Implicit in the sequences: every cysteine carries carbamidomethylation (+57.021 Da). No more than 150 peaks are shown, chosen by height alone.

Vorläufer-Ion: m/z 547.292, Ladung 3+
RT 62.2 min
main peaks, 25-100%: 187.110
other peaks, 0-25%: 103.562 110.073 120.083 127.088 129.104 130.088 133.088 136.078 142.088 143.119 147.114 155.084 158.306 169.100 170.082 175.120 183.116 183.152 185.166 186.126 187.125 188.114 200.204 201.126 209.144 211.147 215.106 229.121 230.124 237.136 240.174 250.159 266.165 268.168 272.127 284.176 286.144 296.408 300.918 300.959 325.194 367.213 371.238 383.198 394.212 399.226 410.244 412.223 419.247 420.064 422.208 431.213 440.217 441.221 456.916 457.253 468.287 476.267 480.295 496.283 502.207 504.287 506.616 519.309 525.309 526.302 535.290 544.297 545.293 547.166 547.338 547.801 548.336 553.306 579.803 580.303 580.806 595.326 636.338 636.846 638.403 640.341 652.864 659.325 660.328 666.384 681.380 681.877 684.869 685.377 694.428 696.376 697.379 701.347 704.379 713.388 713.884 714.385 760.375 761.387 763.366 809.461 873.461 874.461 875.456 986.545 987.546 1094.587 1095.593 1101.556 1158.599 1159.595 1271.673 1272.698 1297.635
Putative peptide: DVGPIGDIITDLM(+15.99)HK, confident, 99%
Mods: oxidation on M13
Elemental formula: C71H118N18O24S
Protein's organism: Brochothrix thermosphacta
Measured neutral mass: 1638.854 Da
Residues whose order the peaks leave open: D1-V2, G6-D7
Peak identities: 147.114 [y1 +K]; 284.176 [y2 +H]; 431.213 [y3 +M(+15.99)]; 544.297 [y4 +L]; 659.325 [y5 +D]; 760.375 [y6 +T]; 873.461 [y7 +I]; 986.545 [y8 +I]; 1158.599 [y10 +GD]; 579.803 [y10++]; 1271.673 [y11 +I]; 636.338 [y11++]; 684.869 [y12++ +P]; 456.916 [y12+++]; 713.388 [y13++ +G]; 215.106 [b2 +DV]; 272.127 [b3 +G]; 129.104 [y1-H2O]; 130.088 [y1-NH3]; 266.165 [y2-H2O]; 367.213 [y3-CH4SO]; 480.295 [y4-CH4SO]; 595.326 [y5-CH4SO]; 696.376 [y6-CH4SO]; 809.461 [y7-CH4SO]; 547.801 [y10-CH4SO++]; 681.380 [y13-CH4SO++]; 704.379 [y13-H2O++]; 187.110 [a2]; 127.088 [int. GP-CO]; 155.084 [int. GP]; 183.152 [int. PI-CO]; 201.126 [int. DI-CO]; 211.147 [int. PI]; 229.121 [int. DI]; 268.168 [int. GPI]; 286.144 [int. IGD]; 325.194 [int. GPIG]; 383.198 [int. PIGD]; 399.226 [int. IGDI]; 496.283 [int. PIGDI]; 110.073 [H immonium]; 188.114 [a2 13C]; 230.124 [int. DI 13C]; 457.253 [y12+++ 13C]; 580.303 [y10++ 13C]; 580.806 [y10++ 13C2]; 660.328 [y5 13C]; 681.877 [y13-CH4SO++ 13C]; 685.377 [y12++ 13C]; 697.379 [y6-CH4SO 13C]; 713.884 [y13++ 13C]; 714.385 [y13++ 13C2]; 874.461 [y7 13C]; 987.546 [y8 13C]; 1159.595 [y10 13C]

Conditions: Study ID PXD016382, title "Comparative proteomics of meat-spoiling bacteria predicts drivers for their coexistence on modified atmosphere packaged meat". Sample conditions: material: bacterial cells; medium: meat simulation medium; time: exponential growth phase. The peptides come from proteins digested with trypsin. Instrument: Q Exactive HF-X; fragmentation: HCD.